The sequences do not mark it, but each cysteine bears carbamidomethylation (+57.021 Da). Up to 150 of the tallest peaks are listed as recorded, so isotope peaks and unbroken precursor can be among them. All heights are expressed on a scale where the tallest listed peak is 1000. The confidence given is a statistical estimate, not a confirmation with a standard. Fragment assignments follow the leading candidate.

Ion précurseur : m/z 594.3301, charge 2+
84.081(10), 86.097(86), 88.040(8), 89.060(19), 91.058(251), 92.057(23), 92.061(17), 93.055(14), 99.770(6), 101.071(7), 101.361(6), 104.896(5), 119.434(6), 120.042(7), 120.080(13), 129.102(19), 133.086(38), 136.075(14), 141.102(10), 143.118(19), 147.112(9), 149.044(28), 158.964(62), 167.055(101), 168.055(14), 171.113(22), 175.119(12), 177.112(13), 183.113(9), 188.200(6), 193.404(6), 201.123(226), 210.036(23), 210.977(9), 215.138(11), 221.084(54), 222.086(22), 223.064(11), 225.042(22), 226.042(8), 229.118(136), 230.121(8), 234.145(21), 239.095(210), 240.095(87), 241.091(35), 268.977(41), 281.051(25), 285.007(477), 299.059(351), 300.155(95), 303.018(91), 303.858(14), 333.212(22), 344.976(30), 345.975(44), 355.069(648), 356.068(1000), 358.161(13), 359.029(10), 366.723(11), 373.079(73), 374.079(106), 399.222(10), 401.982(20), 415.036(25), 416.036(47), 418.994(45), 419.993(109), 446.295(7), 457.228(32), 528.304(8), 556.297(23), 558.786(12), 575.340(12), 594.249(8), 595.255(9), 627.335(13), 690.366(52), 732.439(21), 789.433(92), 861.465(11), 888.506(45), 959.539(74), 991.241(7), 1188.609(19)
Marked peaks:
y1 +K 147.11
y2 +S 234.15
y3 +V 333.21
y4 +L 446.30
y5 +E 575.34
y6 +D 690.37
y7 +V 789.43
y8 +V 888.51
y9 +A 959.54
b2 +DI 229.12
b3 +A 300.16
b4 +V 399.22
y1-H2O 129.10
y10-NH3++ 528.30
a1 88.04
a2 201.12
imm(K-NH3) 84.08
imm(L/I) 86.10
b2 isotope 230.12
Likeliest peptide: DIAVVDELVSK 99%
PTMs: none; Monoisotopic mass: 1186.6445 Da; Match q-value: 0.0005; Source protein: UDP-glucuronosyltransferase (NCAV_1269, A0A2K5AS08); Protein's organism: Candidatus Nitrosocaldus; Observed mass: 1186.646 Da; Order not fixed by the main ion series: D1-I2

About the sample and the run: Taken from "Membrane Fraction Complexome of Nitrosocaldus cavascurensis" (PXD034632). The sample analysed here came from Candidatus Nitrosocaldus cavascurensis. The study investigates the subunit composition of the archaeal ammonia monooxygenase (AMO) complex using blue-native PAGE complexome profiling of membrane protein complexes. This dataset covers the thermophilic ammonia-oxidizing archaeon Nitrosocaldus cavascurensis, grown as a bioreactor batch culture; selected gel bands from one membrane preparation were analysed by mass spectrometry. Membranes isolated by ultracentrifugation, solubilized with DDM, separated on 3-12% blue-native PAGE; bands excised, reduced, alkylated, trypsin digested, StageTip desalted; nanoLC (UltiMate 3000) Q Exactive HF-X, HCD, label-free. Sample conditions: material: cell membrane fraction; medium: freshwater medium with 1 mM ammonium chloride and 1 mM pyruvate; setting: bioreactor batch culture at 68 °C, pH 7.0; extract: n-dodecyl-beta-D-maltoside solubilized membrane proteins, blue-native PAGE gel bands. Proteolysis was carried out with trypsin. Peaks come from MaxQuant's processed lists, in which most multiply charged fragments are given as 1+.